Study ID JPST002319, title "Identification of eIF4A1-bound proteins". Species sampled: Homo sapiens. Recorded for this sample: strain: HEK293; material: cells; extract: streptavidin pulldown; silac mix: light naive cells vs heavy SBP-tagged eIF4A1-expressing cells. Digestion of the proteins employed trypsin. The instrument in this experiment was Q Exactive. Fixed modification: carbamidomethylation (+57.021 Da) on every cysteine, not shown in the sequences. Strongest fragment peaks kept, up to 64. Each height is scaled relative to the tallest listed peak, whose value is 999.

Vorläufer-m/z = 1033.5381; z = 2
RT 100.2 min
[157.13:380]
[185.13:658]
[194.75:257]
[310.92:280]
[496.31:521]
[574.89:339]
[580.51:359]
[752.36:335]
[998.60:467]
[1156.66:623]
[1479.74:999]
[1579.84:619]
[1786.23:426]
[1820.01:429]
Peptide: ALMTAVCYSAIIFETPLR(+10.01) (90%)
Monoisotopic mass: 2065.0616 Da
Precursor mass error: +0.0 ppm
Backbone bonds with an ion: 5 of 17
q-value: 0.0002
Protein match: Eukaryotic translation initiation factor 4 gamma 1 (EIF4G1, Q04637)
Organism: Homo sapiens
Neutral mass: 2065.062 Da
Peak labels:
[157.13:380] [a2]
[185.13:658] [b2]
[194.75:257] [unknown]
[310.92:280] [unknown]
[496.31:521] [y4]
[574.89:339] [unknown]
[580.51:359] [unknown]
[752.36:335] [unknown]
[998.60:467] [y8]
[1156.66:623] [y10]
[1479.74:999] [y12]
[1579.84:619] [unknown]
[1786.23:426] [unknown]
[1820.01:429] [unknown]